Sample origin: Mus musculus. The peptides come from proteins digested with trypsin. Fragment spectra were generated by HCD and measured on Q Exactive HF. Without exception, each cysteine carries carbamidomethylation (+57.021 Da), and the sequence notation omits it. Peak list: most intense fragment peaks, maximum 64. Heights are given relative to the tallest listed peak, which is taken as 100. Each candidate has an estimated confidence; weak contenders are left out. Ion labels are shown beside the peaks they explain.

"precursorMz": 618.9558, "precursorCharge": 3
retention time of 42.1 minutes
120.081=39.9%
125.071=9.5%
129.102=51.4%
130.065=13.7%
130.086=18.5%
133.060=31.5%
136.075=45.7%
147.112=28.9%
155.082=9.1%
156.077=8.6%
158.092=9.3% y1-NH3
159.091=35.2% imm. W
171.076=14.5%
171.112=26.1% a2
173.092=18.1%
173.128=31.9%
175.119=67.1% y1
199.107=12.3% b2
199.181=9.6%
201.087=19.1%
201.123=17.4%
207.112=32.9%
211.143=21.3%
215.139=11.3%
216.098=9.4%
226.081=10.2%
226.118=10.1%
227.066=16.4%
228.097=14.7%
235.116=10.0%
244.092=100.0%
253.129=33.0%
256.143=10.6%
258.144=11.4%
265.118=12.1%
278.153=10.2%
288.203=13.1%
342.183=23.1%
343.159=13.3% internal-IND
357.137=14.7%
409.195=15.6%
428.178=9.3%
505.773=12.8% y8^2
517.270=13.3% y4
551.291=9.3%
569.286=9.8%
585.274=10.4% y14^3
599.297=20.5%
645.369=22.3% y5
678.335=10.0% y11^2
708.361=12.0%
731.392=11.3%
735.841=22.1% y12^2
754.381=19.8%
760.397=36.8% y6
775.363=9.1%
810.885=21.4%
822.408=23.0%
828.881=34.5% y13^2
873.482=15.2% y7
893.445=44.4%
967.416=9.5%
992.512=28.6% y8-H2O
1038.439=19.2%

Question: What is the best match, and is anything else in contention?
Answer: TPWDETDHIDKINDR (99%)